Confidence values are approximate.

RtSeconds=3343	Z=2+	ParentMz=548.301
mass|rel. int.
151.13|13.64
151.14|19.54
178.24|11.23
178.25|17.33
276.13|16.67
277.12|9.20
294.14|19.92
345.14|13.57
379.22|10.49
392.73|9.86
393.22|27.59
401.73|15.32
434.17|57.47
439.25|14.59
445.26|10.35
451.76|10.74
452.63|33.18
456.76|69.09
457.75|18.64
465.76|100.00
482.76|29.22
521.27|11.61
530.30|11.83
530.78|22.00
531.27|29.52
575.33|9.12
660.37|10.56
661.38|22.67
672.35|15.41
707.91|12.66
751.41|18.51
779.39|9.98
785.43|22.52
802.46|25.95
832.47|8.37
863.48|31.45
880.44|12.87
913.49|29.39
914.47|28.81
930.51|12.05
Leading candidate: QPHLVNIQF
Chance of being right: 80%
Close rivals: anything else (confidence 20%)
Observed mass: 1094.587 Da
Peak labels:
465.76: b8 2+
456.76: b8-H2O 2+
913.49: b8-NH3
393.22: b7-NH3 2+
802.46: b7
785.43: b7-NH3
294.14: y2
276.13: y2-H2O
672.35: b6-NH3
401.73: b7 2+
930.51: b8
521.27: y4
392.73: b7-H2O 2+
277.12: y2-NH3
575.33: b5

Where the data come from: The analysed material came from Homo sapiens. Recorded for this sample: material: CD34-enriched hematopoietic progenitor cells from mobilized blood; clinical group: benign (no hematological malignancy); extract: HLA class I peptides (W6/32 immunoaffinity); method: nano-LC-MS/MS, Orbitrap Fusion Lumos, CID, positive. The analysis was done without digesting the sample with a protease. Fragmentation used: CID.